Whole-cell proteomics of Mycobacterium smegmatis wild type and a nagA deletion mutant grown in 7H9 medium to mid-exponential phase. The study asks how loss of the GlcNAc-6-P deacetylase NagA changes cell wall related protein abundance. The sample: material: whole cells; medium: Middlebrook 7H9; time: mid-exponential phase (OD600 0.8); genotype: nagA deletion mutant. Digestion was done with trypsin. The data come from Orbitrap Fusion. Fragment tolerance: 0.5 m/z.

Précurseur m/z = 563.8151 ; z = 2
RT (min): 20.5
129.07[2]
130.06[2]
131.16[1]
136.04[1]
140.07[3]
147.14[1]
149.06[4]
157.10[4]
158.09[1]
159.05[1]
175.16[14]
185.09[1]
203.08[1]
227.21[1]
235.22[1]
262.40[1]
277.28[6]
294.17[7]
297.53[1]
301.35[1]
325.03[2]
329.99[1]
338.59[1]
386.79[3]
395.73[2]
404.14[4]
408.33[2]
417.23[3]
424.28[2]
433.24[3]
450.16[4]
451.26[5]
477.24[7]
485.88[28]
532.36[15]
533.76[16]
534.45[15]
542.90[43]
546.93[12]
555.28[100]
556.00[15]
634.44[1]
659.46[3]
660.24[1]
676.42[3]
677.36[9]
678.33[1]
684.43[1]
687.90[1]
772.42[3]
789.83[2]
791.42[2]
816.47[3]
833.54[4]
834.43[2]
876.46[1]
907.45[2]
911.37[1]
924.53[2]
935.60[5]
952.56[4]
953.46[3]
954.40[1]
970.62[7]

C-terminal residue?
Arginine, R.

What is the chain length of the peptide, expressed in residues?
The peptide has 8 residues.

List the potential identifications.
{"HRRPELYR": "98%"}

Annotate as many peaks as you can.
* 175.16 = y1 +R
* 451.26 = y3 +LY
* 677.36 = y5 +PE
* 833.54 = y6 +R
* 417.23 = y6^2
* 294.17 = b2 +HR
* 450.16 = b3 +R
* 676.42 = b5 +PE
* 952.56 = b7 +LY
* 157.10 = y1-H2O
* 816.47 = y6-NH3
* 277.28 = b2-NH3
* 772.42 = b6-NH3
* 935.60 = b7-NH3
* 924.53 = a7
* 555.28 = p-H2O^2
* 678.33 = y5 M+1
* 834.43 = y6 M+1
* 953.46 = b7 M+1

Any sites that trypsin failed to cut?
The count is 1, after R2.

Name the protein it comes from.
NAD(+) synthase (MSMEI_6550, I7GG30), residues 255 to 262 (other genes whose proteins hold it: 1).